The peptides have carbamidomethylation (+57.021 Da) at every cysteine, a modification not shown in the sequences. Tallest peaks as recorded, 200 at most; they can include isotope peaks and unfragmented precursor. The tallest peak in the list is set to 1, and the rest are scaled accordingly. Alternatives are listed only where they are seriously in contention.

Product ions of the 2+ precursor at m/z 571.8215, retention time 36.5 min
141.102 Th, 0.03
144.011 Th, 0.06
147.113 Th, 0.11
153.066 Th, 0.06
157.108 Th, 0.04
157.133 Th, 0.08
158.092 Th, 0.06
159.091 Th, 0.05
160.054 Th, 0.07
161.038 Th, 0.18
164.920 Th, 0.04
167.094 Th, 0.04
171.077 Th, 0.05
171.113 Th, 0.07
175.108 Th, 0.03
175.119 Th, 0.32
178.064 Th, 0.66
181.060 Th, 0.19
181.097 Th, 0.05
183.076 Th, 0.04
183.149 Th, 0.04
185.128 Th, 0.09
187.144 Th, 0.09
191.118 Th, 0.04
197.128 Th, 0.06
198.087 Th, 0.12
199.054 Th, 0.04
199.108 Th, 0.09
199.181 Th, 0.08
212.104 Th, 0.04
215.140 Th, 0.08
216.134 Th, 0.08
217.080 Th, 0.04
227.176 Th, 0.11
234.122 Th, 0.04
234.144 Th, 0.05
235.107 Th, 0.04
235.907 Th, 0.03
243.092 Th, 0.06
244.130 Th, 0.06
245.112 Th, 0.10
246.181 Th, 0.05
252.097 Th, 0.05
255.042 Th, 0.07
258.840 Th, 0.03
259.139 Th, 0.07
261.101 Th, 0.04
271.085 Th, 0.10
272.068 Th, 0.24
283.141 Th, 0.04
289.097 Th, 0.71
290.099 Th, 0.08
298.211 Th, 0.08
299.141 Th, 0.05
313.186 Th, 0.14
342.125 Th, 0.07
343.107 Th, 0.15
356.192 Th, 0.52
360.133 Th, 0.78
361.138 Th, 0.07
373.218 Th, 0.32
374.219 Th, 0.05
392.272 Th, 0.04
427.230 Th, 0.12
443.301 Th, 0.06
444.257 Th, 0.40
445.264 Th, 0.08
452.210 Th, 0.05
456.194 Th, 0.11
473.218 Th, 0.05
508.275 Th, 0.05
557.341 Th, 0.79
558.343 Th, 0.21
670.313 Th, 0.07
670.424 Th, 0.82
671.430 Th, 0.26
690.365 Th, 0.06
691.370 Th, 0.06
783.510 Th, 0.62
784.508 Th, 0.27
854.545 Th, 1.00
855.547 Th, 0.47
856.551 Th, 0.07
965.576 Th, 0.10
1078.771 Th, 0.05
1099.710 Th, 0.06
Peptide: CQALILAPTR
How sure: 99%
Formula: C49H87N15O14S | Mass error: +0.6 ppm | Share of listed intensity explained: 74% | Bond coverage: 7 of 9 | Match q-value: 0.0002 | Species: Madurella mycetomatis | Cleavage: one end was not made by the enzyme | Residues the ladder does not order: C1-Q2, P8-T9
What each peak is: {"157.108": "y1-18", "157.133": "internal AL-28", "158.092": "y1-17", "171.113": "internal PT-28", "175.119": "y1", "181.097": "internal PT-18", "185.128": "internal AL", "199.108": "internal PT", "199.181": "internal LI-28", "227.176": "internal LI", "259.139": "y2-17", "261.101": "a2", "271.085": "b2-18", "272.068": "b2-17", "289.097": "b2", "290.099": "b2 13C", "298.211": "internal ALI", "313.186": "internal QAL", "342.125": "b3-18", "343.107": "b3-17", "356.192": "y3-17", "360.133": "b3", "361.138": "b3 13C", "373.218": "y3", "374.219": "y3 13C", "427.230": "y4-17", "444.257": "y4", "445.264": "y4 13C", "456.194": "b4-17", "473.218": "b4", "557.341": "y5", "558.343": "y5 13C", "670.424": "y6", "671.430": "y6 13C", "783.510": "y7", "784.508": "y7 13C", "854.545": "y8", "855.547": "y8 13C", "856.551": "y8 13C2", "965.576": "y9-17"}

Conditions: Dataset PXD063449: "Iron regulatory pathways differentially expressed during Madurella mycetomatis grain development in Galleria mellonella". Source organism: Madurella mycetomatis. The sample: strain: MM55; material: mycelia; treatment: iron limitation; time: 7 days; medium: iron-deplete yeast nitrogen base with glucose and glutamine, pH 6.5; extract: SDS lysate, FASP tryptic digest. The proteins had been digested by trypsin. Instrument = Q Exactive; fragmentation = HCD.